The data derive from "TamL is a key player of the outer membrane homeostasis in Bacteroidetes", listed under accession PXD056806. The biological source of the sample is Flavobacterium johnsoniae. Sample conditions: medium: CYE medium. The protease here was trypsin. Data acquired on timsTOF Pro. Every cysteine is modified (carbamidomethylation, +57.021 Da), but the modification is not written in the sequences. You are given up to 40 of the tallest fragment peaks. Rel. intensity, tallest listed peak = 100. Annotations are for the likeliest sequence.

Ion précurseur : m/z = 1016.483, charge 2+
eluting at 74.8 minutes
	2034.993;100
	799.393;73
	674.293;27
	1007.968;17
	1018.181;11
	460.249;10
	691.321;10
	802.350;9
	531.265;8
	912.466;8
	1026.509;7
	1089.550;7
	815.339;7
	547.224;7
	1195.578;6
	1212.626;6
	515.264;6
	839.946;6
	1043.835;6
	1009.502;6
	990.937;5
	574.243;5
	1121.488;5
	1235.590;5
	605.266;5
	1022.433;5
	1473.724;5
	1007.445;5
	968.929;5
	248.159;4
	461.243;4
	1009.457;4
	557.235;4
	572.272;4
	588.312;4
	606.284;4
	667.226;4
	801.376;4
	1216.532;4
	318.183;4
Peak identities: 248.159 [y2], 460.249 [y4], 799.393 [y7], 912.466 [y8], 1026.509 [y9], 691.321 [b7], 1009.502 [y9-NH3], 1195.578 [y10-NH3], 674.293 [b7-NH3], 802.350 [b8-H2O], 1216.532 [b11-NH3], 1007.968 [precursor-NH3²⁺], 318.183 [int. FGL]
Best hit: GFGLANMEWNIPNQPDTK 90%
PTMs: none | Formula: C90H134N24O28S | Calculated mass: 2030.9520 Da | Bonds covered: 6 of 17 | Protein match: CubicO group peptidase, beta-lactamase class C family (SAMN05444388_11120, A0A1M5T7T5) | Order not shown by the fragments: G1-M7, E8-W9, P12-Q14, P15-D16, T17-K18